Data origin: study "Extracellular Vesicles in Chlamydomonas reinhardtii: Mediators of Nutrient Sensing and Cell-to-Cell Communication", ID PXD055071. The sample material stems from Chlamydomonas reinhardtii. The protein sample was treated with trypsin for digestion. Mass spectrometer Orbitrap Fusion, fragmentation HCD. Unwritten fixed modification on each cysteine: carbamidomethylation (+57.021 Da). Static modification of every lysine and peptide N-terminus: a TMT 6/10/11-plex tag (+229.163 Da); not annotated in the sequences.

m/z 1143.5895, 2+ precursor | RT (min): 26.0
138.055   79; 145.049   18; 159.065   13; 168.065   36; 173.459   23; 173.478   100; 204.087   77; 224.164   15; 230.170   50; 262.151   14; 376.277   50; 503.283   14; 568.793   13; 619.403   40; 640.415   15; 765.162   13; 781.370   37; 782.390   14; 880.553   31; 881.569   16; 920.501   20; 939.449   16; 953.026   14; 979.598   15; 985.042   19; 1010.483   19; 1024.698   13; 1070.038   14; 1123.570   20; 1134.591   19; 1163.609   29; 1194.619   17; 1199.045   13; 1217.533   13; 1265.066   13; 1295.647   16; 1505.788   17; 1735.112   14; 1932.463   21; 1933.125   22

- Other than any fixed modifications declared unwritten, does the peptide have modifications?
  No modification to report.

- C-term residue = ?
  K, that is, lysine.

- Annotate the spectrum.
  376.277 -> y1 +K; 619.403 -> y4 +GSV; 920.501 -> y7 +GED; 1163.609 -> y10 +ATA; 1505.788 -> y14; 503.283 -> b2 +WS; 781.370 -> b4 +YD; 939.449 -> b6 +GT; 1010.483 -> b7 +A; 1123.570 -> b8 +L; 1194.619 -> b9 +A; 1295.647 -> b10 +T; 1134.591 -> parent-H2O²⁺; 230.170 -> intact tag

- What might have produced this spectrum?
  WSYDGTALATAGEDGSVK
ID confidence: 99%

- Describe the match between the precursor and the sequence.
  Calculation gives m/z 1143.5863, hence an error of +2.8 ppm.

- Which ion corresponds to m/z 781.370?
  Ion: b4. m/z: 781.370. Corresponds to the first 4 residues (WSYD), charge 1+.